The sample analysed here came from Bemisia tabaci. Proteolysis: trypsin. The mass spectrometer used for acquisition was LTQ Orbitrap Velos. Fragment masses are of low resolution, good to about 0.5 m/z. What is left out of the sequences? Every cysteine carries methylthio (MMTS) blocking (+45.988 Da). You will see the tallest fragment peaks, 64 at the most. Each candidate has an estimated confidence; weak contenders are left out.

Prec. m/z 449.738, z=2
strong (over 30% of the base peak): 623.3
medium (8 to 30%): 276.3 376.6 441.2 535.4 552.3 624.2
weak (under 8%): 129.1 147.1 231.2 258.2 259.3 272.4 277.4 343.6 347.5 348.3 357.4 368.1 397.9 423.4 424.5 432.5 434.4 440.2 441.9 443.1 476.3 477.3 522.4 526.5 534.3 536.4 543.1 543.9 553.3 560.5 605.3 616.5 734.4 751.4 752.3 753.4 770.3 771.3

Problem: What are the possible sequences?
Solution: FKAEFEK (99%)

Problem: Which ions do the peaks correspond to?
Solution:
623.3	y5+
624.2	y5+ 13C
276.3	y2+ or b2+
376.6	b6++ or y6++
552.3	y4+
752.3	b6+
423.4	y3+
129.1	y1-H2O+
751.4	y6+
753.4	b6+ 13C
476.3	b4+
553.3	y4+ 13C
424.5	y3+ 13C

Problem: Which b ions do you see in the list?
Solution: b4 and b6.

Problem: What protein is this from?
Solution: Chemosensory protein (I2BJ81), residues 113 to 119; number of other genes with the same peptide: 10.